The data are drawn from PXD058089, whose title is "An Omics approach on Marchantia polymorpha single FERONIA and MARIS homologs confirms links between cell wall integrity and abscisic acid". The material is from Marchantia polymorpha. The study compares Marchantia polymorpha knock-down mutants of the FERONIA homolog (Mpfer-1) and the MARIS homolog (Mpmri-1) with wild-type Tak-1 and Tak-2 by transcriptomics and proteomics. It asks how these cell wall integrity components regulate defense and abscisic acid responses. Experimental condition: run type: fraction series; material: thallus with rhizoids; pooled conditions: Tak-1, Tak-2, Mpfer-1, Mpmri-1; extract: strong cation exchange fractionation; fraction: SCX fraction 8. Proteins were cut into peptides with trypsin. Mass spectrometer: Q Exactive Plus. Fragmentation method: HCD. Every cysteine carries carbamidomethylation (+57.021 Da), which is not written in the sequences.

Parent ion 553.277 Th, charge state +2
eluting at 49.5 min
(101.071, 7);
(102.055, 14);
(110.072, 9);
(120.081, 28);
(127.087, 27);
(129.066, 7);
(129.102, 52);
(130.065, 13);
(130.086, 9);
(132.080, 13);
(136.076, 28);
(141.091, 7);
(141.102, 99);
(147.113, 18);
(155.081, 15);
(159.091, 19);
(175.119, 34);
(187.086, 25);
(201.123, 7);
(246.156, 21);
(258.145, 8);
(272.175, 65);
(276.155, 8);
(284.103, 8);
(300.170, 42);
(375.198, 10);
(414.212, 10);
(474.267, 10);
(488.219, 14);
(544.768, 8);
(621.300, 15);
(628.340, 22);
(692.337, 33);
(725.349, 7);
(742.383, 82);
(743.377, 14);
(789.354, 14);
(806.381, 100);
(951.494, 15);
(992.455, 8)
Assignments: imm(E) = 102.055, imm(W) = 159.091, y_1+ = 175.119, y_2+ = 246.156, a_2+ = 272.175, b_2+ = 300.170, y_3+ = 375.198, b_3+ = 414.212, y_4+ = 474.267, y_8-NH3++ = 488.219, y_5+ = 621.300, y_6-CH4SO+ = 628.340, y_6+ = 692.337, y_7-CH4SO+ = 742.383, y_7-NH3+ = 789.354, y_7+ = 806.381, y_8+ = 992.455
Ranked matches:
* LWNAM(ox)VEAR [high, 99%]
Mods: oxidation on M5 | Share of listed intensity explained: 54% | Bond coverage: 8 of 8 | Measured neutral mass: 1104.539 Da | Residues whose order the peaks leave open: none